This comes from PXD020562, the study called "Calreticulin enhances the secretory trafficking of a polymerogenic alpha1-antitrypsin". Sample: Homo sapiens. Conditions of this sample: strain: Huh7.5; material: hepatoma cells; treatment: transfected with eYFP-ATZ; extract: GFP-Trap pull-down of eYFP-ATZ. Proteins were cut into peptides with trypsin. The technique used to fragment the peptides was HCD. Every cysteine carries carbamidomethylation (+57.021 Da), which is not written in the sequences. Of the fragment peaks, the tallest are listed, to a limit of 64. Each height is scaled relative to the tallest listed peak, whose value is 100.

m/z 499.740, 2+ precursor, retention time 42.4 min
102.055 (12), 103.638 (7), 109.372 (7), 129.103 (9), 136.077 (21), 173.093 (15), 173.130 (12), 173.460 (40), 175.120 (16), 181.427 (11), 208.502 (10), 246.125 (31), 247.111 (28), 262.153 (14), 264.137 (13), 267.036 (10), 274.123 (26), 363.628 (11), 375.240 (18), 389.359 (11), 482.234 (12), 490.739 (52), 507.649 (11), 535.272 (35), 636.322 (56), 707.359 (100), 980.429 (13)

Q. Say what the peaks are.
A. {"y1 +R": 175.120, "y2 +S": 262.153, "y3 +L": 375.240, "y4 +C": 535.272, "y5 +T": 636.322, "y6 +A": 707.359, "b2-H2O": 274.123, "a2": 264.137, "p-H2O 2+": 490.739, "int AT": 173.093, "imm. Y": 136.077}

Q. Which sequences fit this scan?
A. QYATCLSR
Confidence: 99%

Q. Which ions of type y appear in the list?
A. y1, y2, y3, y4, y5 and y6.